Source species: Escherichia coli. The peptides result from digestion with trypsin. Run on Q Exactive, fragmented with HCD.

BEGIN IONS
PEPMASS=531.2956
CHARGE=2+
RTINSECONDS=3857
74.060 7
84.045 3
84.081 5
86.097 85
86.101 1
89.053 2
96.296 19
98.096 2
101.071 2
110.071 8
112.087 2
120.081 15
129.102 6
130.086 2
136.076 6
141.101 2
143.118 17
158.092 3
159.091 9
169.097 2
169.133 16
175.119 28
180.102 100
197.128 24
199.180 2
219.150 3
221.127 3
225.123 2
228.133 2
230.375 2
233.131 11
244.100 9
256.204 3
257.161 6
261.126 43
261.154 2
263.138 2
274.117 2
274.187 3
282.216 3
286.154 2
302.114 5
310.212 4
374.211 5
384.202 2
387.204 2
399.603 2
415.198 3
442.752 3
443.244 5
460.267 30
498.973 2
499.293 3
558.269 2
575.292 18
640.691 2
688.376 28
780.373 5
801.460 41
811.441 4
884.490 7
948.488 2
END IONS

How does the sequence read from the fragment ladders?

Neutral mass 1060.577 Da (precursor m/z 531.2956, 2+).

Start at 19.018 (water plus a proton) and follow the y series from the C-terminus:
y1 175.119: +156.101 = R
y2 274.187: +99.068 = V
y3 460.267: +186.080 = W
y4 575.292: +115.025 = D
y5 688.376: +113.084 = L/I
y6 801.460: +113.084 = L/I
y7 948.488: +147.028 = M(+15.99)
From the last y ion to the intact peptide (MH+): 113.10 = L/I

b ions: N-terminus first, starting mass one proton (1.007):
b2 261.126: +260.119 = maybe L/I + M(+15.99), or P + Y; order not shown
b3 374.211: +113.085 = L/I

matched_peptide = LM[+15.9949]IIDWVR; calculated_mass = 1060.574 Da. Caveat: nothing in these steps tells L from I.

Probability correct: 0.99
Fragment annotation:
175.119: y1+
274.187: y2+
460.267: y3+
575.292: y4+
688.376: y5+
801.460: y6+
948.488: y7+
261.126: b2+
374.211: b3+
158.092: y1-NH3+
257.161: y2-NH3+
558.269: y4-NH3+
197.128: b2-CH4SO+
310.212: b3-CH4SO+
233.131: a2+
499.293: precursor-CH4SO++
274.117: int DW-CO
286.154: int WV
302.114: int DW
415.198: int IDW
86.097: imm L/I
112.087: imm R-NH3
159.091: imm W